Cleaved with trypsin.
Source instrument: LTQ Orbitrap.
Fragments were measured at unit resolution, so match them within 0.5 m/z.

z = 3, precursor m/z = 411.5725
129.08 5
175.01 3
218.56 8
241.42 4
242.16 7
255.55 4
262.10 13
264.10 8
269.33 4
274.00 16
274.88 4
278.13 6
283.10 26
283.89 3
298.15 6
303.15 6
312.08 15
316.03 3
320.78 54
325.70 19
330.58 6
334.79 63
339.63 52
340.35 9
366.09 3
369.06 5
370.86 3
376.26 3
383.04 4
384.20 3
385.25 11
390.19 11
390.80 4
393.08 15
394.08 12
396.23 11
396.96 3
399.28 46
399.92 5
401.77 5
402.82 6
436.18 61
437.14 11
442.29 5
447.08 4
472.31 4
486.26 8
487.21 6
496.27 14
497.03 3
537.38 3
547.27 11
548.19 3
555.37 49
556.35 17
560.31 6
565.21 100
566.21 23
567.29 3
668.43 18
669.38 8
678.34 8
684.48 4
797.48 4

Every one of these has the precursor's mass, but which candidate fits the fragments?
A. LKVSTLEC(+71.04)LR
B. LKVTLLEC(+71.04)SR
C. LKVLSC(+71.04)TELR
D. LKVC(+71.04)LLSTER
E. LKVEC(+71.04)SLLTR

B, that is, LKVTLLEC(+71.04)SR. For the b and y ions, the match counts are 6 for A, 21 for B, 6 for C, 7 for D and 6 for E.

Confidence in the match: 90%
Marked peaks:
175.01 y1
218.56 y3++
242.16 b2
262.10 y2
278.13 b5++
283.10 y4++
325.70 b6-H2O++
334.79 b6++
339.63 y5++
390.19 b7-H2O++
396.23 y6++
399.28 b7++
436.18 y3
437.14 y3 isotope
442.29 b4
486.26 b8++
496.27 y8++
537.38 b5-H2O
547.27 y4-H2O
555.37 b5
556.35 b5 isotope
560.31 y9++
565.21 y4
566.21 y4 isotope
668.43 b6
669.38 b6 isotope
678.34 y5
797.48 b7